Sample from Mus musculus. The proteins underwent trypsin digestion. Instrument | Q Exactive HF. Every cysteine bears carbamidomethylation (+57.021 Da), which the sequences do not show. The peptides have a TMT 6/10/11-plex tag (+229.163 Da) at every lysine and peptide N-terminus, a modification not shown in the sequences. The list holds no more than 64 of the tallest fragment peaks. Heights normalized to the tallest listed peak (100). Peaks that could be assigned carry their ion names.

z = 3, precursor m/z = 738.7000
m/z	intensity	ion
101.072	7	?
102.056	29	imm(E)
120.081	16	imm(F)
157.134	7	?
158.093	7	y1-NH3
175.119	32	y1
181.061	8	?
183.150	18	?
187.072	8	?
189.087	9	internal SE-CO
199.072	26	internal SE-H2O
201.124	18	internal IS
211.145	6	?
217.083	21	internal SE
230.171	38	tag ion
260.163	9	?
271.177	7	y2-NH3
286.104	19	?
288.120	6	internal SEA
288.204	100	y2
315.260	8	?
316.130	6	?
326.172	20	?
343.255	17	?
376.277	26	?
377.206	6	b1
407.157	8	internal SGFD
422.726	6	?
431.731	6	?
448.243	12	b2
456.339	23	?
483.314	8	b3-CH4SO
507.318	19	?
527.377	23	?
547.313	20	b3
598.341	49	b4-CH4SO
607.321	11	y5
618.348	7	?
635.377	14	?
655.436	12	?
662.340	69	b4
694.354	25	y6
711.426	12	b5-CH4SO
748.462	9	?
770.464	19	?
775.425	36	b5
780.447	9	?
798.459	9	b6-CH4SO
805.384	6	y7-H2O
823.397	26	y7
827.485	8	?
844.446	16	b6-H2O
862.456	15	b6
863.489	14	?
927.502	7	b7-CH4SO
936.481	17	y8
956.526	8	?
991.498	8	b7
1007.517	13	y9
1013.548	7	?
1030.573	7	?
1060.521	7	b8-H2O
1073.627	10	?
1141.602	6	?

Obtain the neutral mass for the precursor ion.
That works out to 2213.078 Da: (m/z − 1.00728) × 3.

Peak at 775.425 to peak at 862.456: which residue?
The gap comes to 87.031. The residue that fits is serine (S), residue mass 87.032.

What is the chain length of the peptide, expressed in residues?
It has 18 residues.

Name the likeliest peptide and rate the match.
1. M[Oxidation]AVDISESEAIESGFDIR (almost certain)

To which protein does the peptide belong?
Titin (Ttn, A2ASS6), residues 1281 to 1298.

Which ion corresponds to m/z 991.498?
At m/z 991.498 the ion is b7, which denotes the first 7 residues (MAVDISE), charge 1+.